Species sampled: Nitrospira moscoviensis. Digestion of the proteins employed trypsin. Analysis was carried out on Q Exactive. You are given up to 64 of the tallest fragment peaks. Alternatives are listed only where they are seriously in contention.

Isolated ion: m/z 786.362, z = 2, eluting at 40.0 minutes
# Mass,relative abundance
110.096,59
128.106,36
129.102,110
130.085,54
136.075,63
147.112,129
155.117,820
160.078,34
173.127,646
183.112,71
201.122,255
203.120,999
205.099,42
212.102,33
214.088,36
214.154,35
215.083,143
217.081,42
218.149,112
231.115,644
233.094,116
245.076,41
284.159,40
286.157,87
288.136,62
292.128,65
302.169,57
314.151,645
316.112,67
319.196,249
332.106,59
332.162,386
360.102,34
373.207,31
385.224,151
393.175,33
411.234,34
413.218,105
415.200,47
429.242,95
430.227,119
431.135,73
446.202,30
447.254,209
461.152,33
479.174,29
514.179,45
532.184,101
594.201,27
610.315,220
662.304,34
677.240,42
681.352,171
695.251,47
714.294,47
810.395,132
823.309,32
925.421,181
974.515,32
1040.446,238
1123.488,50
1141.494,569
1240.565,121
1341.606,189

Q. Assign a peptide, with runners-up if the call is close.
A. VMTVTDDEAYQTAK [99%]

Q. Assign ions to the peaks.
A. 129.10 -> y1-H2O+; 130.09 -> y1-NH3+; 136.08 -> imm(Y); 147.11 -> y1+; 201.12 -> y2-NH3+; 203.12 -> a2+; 205.10 -> int(MT-CO); 215.08 -> int(MT-H2O); 217.08 -> int(TD); 218.15 -> y2+; 231.12 -> b2+; 233.09 -> int(MT); 245.08 -> int(DE); 292.13 -> int(YQ); 302.17 -> y3-NH3+; 314.15 -> b3-H2O+; 316.11 -> int(DEA); 319.20 -> y3+; 332.11 -> int(TDD); 332.16 -> b3+; 360.10 -> int(DDE); 393.18 -> int(YQT); 413.22 -> b4-H2O+; 429.24 -> y4-H2O+; 430.23 -> y4-NH3+; 447.25 -> y4+; 461.15 -> int(TDDE); 479.17 -> int(DEAY); 610.32 -> y5+; 662.30 -> y12-H2O++; 681.35 -> y6+; 810.40 -> y7+; 925.42 -> y8+; 1040.45 -> y9+; 1123.49 -> y10-H2O+; 1141.49 -> y10+; 1240.57 -> y11+; 1341.61 -> y12+

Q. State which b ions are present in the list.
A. b2 and b3.

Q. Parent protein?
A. cysteine synthase (cysK, A0A0K2GDY0), residues 242 to 255.

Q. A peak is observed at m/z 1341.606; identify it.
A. Ion: y12+. m/z: 1341.606. Corresponds to the last 12 residues (TVTDDEAYQTAK), charge 1+.